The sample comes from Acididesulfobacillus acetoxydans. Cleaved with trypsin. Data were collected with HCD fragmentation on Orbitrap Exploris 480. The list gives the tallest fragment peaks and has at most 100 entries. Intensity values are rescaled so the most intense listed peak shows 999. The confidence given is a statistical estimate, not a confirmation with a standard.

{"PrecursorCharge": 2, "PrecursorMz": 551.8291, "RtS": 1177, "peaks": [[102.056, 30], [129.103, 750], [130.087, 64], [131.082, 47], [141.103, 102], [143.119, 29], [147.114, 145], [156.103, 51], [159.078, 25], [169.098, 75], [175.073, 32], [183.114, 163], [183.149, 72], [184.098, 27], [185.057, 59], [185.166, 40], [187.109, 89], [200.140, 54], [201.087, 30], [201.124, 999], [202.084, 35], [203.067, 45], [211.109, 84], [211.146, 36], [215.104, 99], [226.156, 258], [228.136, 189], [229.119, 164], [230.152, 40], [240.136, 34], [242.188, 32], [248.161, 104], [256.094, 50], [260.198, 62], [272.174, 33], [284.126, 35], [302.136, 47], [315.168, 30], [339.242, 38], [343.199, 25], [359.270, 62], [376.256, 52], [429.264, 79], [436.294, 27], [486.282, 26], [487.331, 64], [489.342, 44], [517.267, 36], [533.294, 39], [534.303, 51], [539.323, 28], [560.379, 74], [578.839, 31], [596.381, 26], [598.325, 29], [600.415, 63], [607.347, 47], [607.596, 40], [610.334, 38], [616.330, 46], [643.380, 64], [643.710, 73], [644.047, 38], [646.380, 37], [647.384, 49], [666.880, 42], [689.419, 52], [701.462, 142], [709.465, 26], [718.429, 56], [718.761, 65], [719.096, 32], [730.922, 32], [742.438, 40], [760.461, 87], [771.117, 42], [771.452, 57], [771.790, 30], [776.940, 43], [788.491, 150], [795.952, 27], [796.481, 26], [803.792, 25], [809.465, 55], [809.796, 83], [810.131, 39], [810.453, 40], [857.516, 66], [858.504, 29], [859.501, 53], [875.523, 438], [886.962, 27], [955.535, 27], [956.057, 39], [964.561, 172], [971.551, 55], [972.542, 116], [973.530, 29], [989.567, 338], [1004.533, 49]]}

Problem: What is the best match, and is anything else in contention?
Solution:
  INSSTLQVLK 0.99

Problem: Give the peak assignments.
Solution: 129.103 y1-H2O; 875.523 y8; 989.567 y9; 228.136 b2; 788.491 y7; 147.114 y1; 701.462 y6; 972.542 y9-NH3; 211.109 b2-NH3; 429.264 y8-H2O 2+; 857.516 y8-H2O; 130.087 y1-NH3; 487.331 y4; 600.415 y5; 359.270 y3; 260.198 y2; 971.551 y9-H2O; 200.140 a2; 616.330 b6; 242.188 y2-H2O; 315.168 b3; 858.504 y8-NH3; 598.325 b6-H2O; 486.282 y9-H2O 2+; 343.199 internal-TLQ

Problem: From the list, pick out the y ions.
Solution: y1, y2, y3, y4, y5, y6, y7, y8 and y9.